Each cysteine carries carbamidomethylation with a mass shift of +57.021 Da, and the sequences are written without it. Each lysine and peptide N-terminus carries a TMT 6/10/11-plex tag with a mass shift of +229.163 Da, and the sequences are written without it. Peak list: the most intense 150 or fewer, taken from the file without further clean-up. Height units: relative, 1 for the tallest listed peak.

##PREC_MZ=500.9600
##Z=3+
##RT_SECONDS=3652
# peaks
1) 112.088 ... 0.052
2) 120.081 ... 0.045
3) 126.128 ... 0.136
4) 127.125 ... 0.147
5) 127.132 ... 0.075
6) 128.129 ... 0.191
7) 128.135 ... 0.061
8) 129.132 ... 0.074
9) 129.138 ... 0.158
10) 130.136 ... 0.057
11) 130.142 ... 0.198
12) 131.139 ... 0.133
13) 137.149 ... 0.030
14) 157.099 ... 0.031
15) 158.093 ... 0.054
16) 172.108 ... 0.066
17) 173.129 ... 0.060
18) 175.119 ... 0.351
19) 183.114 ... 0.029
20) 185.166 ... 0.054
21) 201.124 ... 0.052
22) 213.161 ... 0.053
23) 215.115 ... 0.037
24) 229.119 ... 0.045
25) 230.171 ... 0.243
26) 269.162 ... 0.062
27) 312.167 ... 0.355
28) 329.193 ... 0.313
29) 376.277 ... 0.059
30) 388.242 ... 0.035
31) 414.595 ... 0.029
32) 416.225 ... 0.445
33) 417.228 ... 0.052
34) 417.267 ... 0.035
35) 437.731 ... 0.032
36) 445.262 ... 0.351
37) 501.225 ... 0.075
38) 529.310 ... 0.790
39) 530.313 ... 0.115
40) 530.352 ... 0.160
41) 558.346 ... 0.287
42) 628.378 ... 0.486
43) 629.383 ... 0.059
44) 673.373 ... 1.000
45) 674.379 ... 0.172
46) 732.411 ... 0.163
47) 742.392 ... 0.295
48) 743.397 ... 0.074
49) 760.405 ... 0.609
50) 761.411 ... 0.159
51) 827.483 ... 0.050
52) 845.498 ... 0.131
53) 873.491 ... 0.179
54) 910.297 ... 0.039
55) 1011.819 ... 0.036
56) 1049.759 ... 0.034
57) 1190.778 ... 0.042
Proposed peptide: TGGLDSLVLSPGR, firm
PTMs: only the fixed ones; Molecular formula: C62[13C]4H114N17[15N]O21; Calculated mass: 1499.8510 Da; Matched intensity: 93%; Bonds covered: 10 of 12; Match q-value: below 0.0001; Protein match: Inactive ADP-ribosyltransferase ARH2 (Adprhl1, Q8BGK2); Position in protein: 39-51; Organism: Mus musculus; Measured neutral mass: 1499.858 Da; Order not shown by the fragments: T1-G2, P11-G12
Labelled peaks: imm(R-NH3) = 112.09, reporter = 126.13, reporter = 127.13, reporter = 127.13, reporter = 128.13, reporter = 128.14, reporter = 129.13, reporter = 129.14, reporter = 130.14, reporter = 130.14, reporter = 131.14, y1-NH3 = 158.09, internal SL-CO = 173.13, y1 = 175.12, internal SL-H2O = 183.11, internal LV-CO = 185.17, internal SL = 201.12, internal LV = 213.16, y2-NH3 = 215.12, internal LD = 229.12, tag ion = 230.17, y3-NH3 = 312.17, y3 = 329.19, b2 = 388.24, y4 = 416.23, y4 M+1 = 417.23, a3 = 417.27, b3 = 445.26, y5 = 529.31, y5 M+1 = 530.31, a4 = 530.35, b4 = 558.35, y6 = 628.38, y6 M+1 = 629.38, b5 = 673.37, b5 M+1 = 674.38, a6 = 732.41, b6-H2O = 742.39, b6-H2O M+1 = 743.40, b6 = 760.41, b6 M+1 = 761.41, a7 = 845.50, b7 = 873.49

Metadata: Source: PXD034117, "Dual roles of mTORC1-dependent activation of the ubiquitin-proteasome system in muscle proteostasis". The sample derives from Mus musculus. Proteomics of mouse muscle with chronic mTORC1 stimulation through muscle-specific Tsc1 deletion, with or without PKB/Akt stimulation, compared with controls. The study tests how mTORC1 drives ubiquitin-proteasome system stimulation and muscle atrophy. Sample conditions: material: skeletal muscle. The proteins were cleaved with trypsin. These spectra were measured on Q Exactive HF.